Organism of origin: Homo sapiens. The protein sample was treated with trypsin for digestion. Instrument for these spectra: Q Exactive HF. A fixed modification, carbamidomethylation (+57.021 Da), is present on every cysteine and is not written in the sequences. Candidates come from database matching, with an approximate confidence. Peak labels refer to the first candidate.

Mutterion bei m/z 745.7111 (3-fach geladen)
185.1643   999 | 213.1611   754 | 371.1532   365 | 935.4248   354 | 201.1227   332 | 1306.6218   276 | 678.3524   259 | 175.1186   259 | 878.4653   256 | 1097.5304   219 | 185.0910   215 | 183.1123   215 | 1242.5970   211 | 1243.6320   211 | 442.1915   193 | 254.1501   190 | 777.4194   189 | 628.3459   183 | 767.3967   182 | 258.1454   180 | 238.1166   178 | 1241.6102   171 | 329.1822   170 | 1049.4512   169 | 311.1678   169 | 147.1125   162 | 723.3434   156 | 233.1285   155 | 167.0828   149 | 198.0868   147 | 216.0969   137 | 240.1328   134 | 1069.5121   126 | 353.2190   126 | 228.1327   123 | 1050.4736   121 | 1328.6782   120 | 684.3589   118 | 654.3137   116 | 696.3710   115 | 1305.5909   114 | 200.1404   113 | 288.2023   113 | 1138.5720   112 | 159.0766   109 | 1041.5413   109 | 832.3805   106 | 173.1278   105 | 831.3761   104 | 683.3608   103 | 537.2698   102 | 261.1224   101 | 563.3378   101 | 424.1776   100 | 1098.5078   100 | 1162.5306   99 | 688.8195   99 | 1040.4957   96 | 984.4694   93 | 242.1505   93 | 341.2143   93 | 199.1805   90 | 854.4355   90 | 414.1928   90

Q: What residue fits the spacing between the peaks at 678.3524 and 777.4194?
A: A residue mass of 99.0684, that of valine (V), matches the observed gap of 99.0670.

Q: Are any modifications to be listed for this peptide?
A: Nope.

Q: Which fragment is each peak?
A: y1 175.1186 | y4 563.3378 | y5 678.3524 | y6 777.4194 | y7 878.4653 | y8 1041.5413 | y9 1138.5720 | b6 696.3710 | b7 767.3967 | b8 854.4355 | b10 1040.4957 | b11 1097.5304

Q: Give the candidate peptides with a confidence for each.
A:
1. ERPELAASEGGPYTVDFLQR (90%)

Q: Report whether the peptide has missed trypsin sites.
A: Zero missed sites.

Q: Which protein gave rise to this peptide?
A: Speriolin (SPATC1, Q76KD6), residues 537 to 556.

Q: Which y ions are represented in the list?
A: y1, y4, y5, y6, y7, y8 and y9.

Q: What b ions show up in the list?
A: b6, b7, b8, b10 and b11.